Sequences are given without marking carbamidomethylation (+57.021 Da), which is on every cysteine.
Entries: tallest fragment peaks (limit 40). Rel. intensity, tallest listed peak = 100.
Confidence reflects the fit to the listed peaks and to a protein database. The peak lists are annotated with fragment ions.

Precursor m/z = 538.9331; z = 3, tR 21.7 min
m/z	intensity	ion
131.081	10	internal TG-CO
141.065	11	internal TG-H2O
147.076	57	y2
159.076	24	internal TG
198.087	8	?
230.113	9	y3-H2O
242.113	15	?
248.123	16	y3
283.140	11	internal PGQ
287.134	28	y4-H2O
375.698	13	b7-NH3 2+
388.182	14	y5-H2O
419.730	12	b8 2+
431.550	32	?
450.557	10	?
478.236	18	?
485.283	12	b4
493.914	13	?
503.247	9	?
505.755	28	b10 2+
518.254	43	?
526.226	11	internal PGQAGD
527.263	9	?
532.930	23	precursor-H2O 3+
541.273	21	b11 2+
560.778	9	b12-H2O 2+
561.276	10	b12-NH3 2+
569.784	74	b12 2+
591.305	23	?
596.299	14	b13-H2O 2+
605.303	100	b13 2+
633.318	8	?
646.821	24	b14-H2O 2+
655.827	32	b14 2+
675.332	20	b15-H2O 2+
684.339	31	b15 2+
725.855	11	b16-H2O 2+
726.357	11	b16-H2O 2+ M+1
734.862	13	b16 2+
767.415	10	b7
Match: ARKEPGQAGDAGATGTGA - 0.99
Modified residues: none
Monoisotopic mass: 1613.7758 Da
Share of listed intensity explained: 78%
Cleavages seen: 10 of 17
Source protein: Predicted protein (F2CT65)
Order taken from the database: A1-E4, P5-Q7, G9-D10, G17-A18

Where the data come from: The study covers Hordeum vulgare subsp. vulgare and Komagataella phaffii. Enzyme: none (no digestion step). MS/MS on Orbitrap Fusion Lumos, fragmentation by HCD.